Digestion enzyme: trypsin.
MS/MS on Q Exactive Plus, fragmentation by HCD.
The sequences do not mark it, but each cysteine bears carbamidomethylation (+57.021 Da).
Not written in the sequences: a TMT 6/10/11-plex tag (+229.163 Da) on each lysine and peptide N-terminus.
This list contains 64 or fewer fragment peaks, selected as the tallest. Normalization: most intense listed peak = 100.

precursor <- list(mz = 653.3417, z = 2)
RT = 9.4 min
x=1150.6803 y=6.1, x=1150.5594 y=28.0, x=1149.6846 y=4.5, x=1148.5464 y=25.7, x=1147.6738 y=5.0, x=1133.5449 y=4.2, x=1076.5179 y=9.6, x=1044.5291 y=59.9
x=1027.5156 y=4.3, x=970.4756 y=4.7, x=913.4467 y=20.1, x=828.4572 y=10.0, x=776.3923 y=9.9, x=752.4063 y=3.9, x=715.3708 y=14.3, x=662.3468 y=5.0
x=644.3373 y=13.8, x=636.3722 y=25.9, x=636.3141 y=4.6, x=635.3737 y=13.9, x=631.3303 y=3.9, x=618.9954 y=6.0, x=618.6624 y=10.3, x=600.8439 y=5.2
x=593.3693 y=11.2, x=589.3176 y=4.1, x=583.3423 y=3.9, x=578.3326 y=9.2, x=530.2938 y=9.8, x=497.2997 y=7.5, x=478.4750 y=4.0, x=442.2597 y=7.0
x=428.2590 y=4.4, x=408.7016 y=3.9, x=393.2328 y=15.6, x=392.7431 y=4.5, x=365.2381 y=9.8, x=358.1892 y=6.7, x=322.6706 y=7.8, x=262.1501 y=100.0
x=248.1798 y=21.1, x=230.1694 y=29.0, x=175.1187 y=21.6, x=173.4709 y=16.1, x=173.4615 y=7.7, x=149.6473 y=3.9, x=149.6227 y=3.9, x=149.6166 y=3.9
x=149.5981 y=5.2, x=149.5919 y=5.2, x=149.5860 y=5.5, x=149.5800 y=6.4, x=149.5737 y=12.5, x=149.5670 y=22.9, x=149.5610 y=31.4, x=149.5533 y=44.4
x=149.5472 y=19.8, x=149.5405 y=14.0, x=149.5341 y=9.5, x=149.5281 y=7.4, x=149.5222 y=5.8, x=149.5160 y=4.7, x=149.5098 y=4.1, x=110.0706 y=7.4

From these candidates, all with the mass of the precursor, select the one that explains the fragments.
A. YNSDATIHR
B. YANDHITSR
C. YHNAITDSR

The peptide is YHNAITDSR (C).

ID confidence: 0.99
Matched peaks:
ion	m/z
imm. H	110.0706
y1	175.1187
whole tag	230.1694
y2	262.1501
y6-H2O^2	322.6706
b4^2	358.1892
a1	365.2381
b1	393.2328
b2	530.2938
b3	644.3373
y6	662.3468
b4	715.3708
y7	776.3923
b5	828.4572
y8	913.4467
b7	1044.5291